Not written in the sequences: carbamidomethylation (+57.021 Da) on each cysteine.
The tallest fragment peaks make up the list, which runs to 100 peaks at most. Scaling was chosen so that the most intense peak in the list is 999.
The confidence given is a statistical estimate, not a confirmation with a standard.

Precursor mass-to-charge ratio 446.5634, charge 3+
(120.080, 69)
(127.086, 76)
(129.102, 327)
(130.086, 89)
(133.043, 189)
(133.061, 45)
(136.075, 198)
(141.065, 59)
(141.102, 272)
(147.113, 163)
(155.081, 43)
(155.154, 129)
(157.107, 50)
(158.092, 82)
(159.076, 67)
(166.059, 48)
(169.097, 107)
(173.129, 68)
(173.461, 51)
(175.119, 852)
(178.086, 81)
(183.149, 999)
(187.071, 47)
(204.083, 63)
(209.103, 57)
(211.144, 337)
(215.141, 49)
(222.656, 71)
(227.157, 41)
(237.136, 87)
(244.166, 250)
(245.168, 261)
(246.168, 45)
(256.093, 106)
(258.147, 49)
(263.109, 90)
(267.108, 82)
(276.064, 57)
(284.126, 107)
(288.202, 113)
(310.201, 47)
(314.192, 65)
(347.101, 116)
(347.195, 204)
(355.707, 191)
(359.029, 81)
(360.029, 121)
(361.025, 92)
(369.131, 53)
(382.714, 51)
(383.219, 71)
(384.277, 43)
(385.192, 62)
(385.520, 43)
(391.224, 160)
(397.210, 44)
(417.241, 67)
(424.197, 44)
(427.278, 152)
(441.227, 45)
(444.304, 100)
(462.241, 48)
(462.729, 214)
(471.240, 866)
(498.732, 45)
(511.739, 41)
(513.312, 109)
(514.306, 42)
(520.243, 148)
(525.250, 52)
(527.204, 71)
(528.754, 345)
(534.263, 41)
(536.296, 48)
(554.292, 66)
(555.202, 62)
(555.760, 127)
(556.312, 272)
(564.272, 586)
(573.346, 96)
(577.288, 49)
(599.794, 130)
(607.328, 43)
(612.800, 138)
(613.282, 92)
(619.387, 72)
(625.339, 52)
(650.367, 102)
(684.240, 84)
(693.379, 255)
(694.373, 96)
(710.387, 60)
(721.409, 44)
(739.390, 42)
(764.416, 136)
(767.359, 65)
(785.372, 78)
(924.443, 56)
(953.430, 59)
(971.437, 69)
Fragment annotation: a2 183.149; y7(2+) 471.240; y1 175.119; y9(2+) 564.272; y8(2+) 528.754; b2 211.144; y5-NH3 693.379; y7-NH3(2+) 462.729; y5-NH3(2+) 347.195; y5(2+) 355.707; C(cam) immonium 133.043; y6(2+) 391.224; y3-NH3 427.278; y8-NH3(2+) 520.243; y6-NH3 764.416; y10(2+) 599.794; y9-NH3(2+) 555.760; internal-ADC 347.101; y3 444.304; y4 573.346; internal-HE 267.108; y1-NH3 158.092; y3(2+) 222.656; internal-AD-CO 159.076; y2-NH3 314.192; internal-DC 276.064; internal-AH 209.103; y7-NH3 924.443; internal-CAH 369.131; y6-NH3(2+) 382.714; y1-H2O 157.107; internal-HELR 536.296; internal-AD 187.071; b4 397.210
Candidate: (+26)-LAADCAHELRR (strong)
Modifications: an acetaldehyde adduct on the N-terminus | Precursor error: +1.0 ppm | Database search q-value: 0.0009 | Source protein: Dehydrogenase/reductase SDR family member 1 (Dhrs1, Q99L04) | Location: 173-183 | Organism: Mus musculus | Observed mass: 1336.668 Da

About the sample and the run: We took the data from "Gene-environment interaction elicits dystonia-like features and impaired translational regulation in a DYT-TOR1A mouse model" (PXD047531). The biological source of the sample is Mus musculus. Conditions of this sample: material: cerebral cortex; treatment: naive (no nerve injury); fraction: 5. Protease: trypsin. The measurements used Orbitrap Fusion as the mass spectrometer and HCD for fragmentation.